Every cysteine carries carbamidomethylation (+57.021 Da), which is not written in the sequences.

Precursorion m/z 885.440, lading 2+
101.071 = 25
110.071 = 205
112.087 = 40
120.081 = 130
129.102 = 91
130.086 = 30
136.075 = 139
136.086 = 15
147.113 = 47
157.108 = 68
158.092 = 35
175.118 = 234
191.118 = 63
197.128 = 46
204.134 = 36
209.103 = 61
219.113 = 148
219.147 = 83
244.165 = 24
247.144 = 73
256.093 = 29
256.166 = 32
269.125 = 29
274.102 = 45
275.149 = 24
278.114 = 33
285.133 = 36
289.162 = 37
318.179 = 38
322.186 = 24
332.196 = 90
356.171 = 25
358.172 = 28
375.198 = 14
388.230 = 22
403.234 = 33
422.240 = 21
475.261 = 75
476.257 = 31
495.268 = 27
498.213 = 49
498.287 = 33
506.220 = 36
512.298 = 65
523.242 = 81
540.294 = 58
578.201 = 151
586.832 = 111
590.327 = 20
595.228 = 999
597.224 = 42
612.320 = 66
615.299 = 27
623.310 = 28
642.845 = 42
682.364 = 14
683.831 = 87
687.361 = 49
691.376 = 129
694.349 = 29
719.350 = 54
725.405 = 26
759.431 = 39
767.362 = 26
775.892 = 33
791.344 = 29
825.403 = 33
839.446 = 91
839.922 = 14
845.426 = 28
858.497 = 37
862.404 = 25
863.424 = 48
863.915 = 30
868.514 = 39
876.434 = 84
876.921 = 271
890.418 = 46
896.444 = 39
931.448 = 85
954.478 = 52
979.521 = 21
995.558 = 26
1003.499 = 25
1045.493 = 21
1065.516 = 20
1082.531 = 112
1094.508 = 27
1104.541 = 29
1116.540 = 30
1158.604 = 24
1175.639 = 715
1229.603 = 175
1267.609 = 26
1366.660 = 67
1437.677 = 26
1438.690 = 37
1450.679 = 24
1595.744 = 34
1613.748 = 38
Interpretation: AFIAHFQDNLHSVNR isolated at M+1 [probable, 90%]
Protein match: Mediator of RNA polymerase II transcription subunit 27 (MED27, Q6P2C8) | Position in protein: 51-65 | Stretches of unproven order: A1-F2
Annotated peaks:
| m/z | ion |
|---|---|
| 101.071 | immonium Q |
| 110.071 | immonium H |
| 112.087 | immonium R-NH3 |
| 120.081 | immonium F |
| 157.108 | y1-H2O |
| 158.092 | y1-NH3 |
| 175.118 | y1 |
| 191.118 | a2 |
| 219.113 | b2 |
| 289.162 | y2 |
| 322.186 | internal IAH |
| 332.196 | b3 |
| 356.171 | internal AHF |
| 388.230 | y3 |
| 403.234 | b4 |
| 475.261 | y4 |
| 512.298 | a5 |
| 540.294 | b5 |
| 612.320 | y5 |
| 615.299 | y10 2+ |
| 683.831 | y11 2+ |
| 687.361 | b6 |
| 719.350 | y12 2+ |
| 725.405 | y6 |
| 775.892 | y13 2+ |
| 839.446 | y7 |
| 876.434 | p-NH3 2+ |
| 954.478 | y8 |
| 1082.531 | y9 |
| 1229.603 | y10 |
| 1366.660 | y11 |

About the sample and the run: organism=Homo sapiens. Recorded for this sample: run type: fraction series; strain: MHCC97H; material: cells; health: hepatocellular carcinoma; method: Q Exactive, data-dependent LC-MS/MS. Ions fragmented via HCD.